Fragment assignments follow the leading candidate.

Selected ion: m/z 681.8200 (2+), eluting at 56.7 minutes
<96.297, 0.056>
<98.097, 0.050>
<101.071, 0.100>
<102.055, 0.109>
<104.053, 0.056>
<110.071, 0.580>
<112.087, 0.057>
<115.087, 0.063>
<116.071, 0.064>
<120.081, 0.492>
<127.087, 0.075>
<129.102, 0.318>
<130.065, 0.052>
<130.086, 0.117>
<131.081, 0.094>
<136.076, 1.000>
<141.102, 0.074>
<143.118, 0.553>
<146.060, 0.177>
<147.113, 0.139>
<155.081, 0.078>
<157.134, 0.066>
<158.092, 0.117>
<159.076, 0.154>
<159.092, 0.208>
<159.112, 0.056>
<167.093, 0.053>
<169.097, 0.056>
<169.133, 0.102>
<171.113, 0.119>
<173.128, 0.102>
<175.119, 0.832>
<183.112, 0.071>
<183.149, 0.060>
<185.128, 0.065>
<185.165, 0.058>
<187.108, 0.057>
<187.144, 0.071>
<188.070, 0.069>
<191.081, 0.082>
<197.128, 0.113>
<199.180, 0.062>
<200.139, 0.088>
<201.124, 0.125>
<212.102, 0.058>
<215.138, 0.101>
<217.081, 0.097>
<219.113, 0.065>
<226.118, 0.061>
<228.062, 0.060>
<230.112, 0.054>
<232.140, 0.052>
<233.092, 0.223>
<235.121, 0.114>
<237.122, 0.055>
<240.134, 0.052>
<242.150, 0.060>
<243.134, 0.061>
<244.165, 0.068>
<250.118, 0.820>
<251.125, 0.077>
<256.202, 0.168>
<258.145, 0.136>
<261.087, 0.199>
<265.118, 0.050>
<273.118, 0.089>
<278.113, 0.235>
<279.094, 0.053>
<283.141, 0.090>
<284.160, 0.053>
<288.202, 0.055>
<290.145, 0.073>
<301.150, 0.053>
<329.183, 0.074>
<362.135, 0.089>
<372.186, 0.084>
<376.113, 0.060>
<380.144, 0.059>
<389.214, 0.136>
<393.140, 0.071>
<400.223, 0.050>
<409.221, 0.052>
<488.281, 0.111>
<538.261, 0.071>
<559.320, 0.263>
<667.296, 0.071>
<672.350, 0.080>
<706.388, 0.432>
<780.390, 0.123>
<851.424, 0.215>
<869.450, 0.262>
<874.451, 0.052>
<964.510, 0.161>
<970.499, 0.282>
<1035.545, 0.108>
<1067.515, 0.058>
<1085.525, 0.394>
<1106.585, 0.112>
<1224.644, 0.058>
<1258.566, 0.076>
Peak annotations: y1 +R at 175.119 | y2 +D at 290.145 | y3 +V at 389.214 | y4 +V at 488.281 | y5 +A at 559.320 | y6 +F at 706.388 | y7 +Y at 869.450 | y8 +T at 970.499 | y9 +D at 1085.525 | b2 +NY at 278.113 | b3 +D at 393.140 | y1-NH3 at 158.092 | y2-NH3 at 273.118 | y3-NH3 at 372.186 | y9-H2O at 1067.515 | b2-NH3 at 261.087 | b3-NH3 at 376.113 | a2 at 250.118 | AV-CO internal at 143.118 | AV internal at 171.113 | DT internal at 217.081 | FA internal at 219.113 | TY-CO internal at 237.122 | TY internal at 265.118 | YDT-H2O internal at 362.135 | YDT internal at 380.144 | imm(R-NH3) at 112.087 | imm(F) at 120.081 | imm(Y) at 136.076
Sequence: NYDTYFAVVDR 0.99
Mods: none
Elemental formula: C62H87N15O20
Intensity explained: 51%
Backbone bonds with an ion: 9 of 10
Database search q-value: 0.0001
Precursor neutral mass: 1361.625 Da
Residues whose order the peaks leave open: N1-Y2

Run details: Sample: Escherichia coli. Enzyme: trypsin. Instrument and fragmentation method: Q Exactive, HCD.